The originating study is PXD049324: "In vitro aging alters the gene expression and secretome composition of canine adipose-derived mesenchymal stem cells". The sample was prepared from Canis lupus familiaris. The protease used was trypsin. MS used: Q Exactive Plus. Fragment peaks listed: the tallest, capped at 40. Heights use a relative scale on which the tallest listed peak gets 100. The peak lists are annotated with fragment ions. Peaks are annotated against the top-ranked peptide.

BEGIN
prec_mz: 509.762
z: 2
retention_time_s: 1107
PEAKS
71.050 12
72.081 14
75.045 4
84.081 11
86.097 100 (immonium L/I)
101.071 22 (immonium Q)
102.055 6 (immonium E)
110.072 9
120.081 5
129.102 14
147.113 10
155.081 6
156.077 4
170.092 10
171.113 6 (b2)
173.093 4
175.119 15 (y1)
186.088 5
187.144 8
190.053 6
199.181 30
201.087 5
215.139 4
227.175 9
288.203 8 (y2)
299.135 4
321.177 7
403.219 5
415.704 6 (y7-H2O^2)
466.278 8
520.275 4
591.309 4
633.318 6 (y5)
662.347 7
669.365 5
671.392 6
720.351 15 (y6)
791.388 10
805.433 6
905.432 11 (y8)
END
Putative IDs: {"LGQSSEELR": "confident"}
PTMs: none | Calculated monoisotopic mass: 1017.5091 Da | Share of listed intensity explained: 45% | Termini: one end was not made by the enzyme | Residues the ladder does not order: S5-E7